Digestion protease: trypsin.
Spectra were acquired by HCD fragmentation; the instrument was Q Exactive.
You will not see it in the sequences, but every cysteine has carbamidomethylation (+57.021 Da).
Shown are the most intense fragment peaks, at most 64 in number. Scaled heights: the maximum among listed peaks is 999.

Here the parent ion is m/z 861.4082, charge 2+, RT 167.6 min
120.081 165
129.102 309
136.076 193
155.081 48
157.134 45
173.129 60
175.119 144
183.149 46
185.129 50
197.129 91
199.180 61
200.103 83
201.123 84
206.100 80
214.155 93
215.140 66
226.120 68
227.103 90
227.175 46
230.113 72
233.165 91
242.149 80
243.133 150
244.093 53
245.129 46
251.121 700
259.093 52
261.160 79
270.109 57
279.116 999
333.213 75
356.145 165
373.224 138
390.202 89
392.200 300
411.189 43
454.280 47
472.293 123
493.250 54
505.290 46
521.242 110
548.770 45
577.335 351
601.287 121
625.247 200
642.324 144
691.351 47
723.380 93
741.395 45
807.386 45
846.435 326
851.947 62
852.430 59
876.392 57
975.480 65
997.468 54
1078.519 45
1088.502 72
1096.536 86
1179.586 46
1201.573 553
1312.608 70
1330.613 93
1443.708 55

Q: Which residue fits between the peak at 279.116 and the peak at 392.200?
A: Spacing 113.084 -> leucine or isoleucine (L/I), residue mass 113.084.

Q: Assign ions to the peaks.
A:
333.213 → y3 +KVS
577.335 → y5 +PF
846.435 → y8 +PGD
975.480 → y9 +E
1201.573 → y11 +PE
601.287 → y11(2+)
1330.613 → y12 +E
1443.708 → y13 +I
279.116 → b2 +MF
392.200 → b3 +I
521.242 → b4 +E
1312.608 → y12-18
251.121 → a2
493.250 → a4
155.081 → int PG
215.140 → int IE-28
227.103 → int EP
233.165 → int FI-28
243.133 → int IE
245.129 → int PF
259.093 → int EE
261.160 → int FI
270.109 → int PGD
356.145 → int EPE
373.224 → int PFK
390.202 → int FIE
472.293 → int PFKV
625.247 → int PEEPGD
642.324 → int PGDPFK
120.081 → imm F

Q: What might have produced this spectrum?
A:
* MFIEPEEPGDPFKVS: 99%

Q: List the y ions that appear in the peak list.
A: y3, y5, y8, y9, y11, y12 and y13.

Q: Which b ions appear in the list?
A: b2, b3 and b4.